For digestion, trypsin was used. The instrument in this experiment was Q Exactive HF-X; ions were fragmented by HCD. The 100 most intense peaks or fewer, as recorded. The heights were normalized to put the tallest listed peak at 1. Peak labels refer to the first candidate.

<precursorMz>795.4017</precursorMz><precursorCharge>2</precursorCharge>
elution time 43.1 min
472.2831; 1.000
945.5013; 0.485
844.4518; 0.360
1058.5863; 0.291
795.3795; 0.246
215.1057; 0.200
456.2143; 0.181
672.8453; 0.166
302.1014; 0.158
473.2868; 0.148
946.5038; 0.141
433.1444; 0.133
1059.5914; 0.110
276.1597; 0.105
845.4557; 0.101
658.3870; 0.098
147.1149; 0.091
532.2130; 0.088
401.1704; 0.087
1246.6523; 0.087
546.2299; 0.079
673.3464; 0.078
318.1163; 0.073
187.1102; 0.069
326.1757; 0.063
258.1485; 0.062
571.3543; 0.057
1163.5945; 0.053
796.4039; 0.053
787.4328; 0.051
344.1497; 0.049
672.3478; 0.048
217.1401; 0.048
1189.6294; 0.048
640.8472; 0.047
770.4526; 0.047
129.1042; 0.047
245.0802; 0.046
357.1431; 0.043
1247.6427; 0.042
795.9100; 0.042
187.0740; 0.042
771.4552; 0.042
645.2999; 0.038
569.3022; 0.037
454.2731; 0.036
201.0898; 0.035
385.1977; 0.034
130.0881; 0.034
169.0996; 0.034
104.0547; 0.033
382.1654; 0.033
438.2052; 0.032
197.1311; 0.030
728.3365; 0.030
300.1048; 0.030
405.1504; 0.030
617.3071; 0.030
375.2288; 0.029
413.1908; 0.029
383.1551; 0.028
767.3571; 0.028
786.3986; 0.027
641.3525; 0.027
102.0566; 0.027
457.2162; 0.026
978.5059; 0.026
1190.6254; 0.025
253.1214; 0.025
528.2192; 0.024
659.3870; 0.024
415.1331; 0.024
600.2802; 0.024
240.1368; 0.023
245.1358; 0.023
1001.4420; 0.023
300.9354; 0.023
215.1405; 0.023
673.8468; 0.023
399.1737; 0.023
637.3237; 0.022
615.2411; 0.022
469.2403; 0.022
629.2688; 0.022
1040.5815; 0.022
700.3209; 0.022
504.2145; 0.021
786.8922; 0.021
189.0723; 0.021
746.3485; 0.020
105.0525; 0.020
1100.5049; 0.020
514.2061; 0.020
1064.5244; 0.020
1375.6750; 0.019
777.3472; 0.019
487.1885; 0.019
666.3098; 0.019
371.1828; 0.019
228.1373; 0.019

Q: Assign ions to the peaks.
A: 102.0566 imm(E), 104.0547 imm(M), 129.1042 y1-H2O, 130.0881 y1-NH3, 147.1149 y1, 187.0740 internal EG, 187.1102 a2, 189.0723 internal GM, 197.1311 internal VP, 215.1057 b2, 215.1405 internal LT, 217.1401 internal ML-CO, 245.0802 internal DE, 245.1358 internal ML, 258.1485 y2-H2O, 276.1597 y2, 300.1048 internal EGM-H2O, 302.1014 internal DEG, 318.1163 internal EGM, 326.1757 internal PVE, 344.1497 b3, 375.2288 y3, 401.1704 b4, 433.1444 internal DEGM, 454.2731 y4-H2O, 472.2831 y4, 473.2868 y4 13C, 514.2061 b5-H2O, 532.2130 b5, 571.3543 y5, 617.3071 a6, 645.2999 b6, 658.3870 y6, 659.3870 y6 13C, 728.3365 b7-H2O, 746.3485 b7, 786.3986 parent-H2O²⁺, 787.4328 y7, 844.4518 y8, 845.4557 y8 13C, 945.5013 y9, 946.5038 y9 13C, 1001.4420 b10-H2O, 1040.5815 y10-H2O, 1058.5863 y10, 1059.5914 y10 13C, 1100.5049 b11-H2O, 1189.6294 y11, 1190.6254 y11 13C, 1246.6523 y12

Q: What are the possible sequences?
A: {"VDEGMLTGESVPVEK": 0.99}

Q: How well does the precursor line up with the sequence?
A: The error is +14.7 ppm relative to the theoretical m/z of 795.3900.

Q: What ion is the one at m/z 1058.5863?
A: The peak at m/z 1058.5863 comes from y10, that is, the last 10 residues (LTGESVPVEK), charge 1+.